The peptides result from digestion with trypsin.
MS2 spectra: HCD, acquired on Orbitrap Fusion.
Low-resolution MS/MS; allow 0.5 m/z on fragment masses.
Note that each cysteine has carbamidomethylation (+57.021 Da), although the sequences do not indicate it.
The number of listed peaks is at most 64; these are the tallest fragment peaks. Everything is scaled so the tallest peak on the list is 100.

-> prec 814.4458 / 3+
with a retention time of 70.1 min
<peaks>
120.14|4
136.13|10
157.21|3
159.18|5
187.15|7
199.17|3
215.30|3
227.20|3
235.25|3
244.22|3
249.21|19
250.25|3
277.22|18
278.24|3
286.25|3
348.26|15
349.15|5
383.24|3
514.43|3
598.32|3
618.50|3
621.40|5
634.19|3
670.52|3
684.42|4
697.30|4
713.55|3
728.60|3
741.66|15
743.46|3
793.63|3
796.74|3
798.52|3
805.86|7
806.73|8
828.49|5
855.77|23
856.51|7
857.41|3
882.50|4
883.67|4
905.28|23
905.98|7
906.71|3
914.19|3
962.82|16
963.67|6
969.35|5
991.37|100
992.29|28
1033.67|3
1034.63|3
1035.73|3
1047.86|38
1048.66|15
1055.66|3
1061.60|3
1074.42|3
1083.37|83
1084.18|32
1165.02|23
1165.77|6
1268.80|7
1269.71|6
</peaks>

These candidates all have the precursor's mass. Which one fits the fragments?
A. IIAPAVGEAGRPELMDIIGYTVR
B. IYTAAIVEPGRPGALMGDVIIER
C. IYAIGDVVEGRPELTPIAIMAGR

Option C. Ion types: b and y; matched: 5 for A, 8 for B and 14 for C.

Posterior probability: 99%
Marked peaks: 136.13 imm(Y) | 157.21 y1-H2O | 249.21 a2 | 277.22 b2 | 286.25 y3-NH3 | 348.26 b3 | 618.50 y6 | 741.66 y14++ | 828.49 y8 | 855.77 y16++ | 905.28 y17++ | 962.82 y18++ | 991.37 y19++ | 1047.86 y20++ | 1083.37 y21++ | 1165.02 y22++ | 1268.80 y12 | 1269.71 y12 13C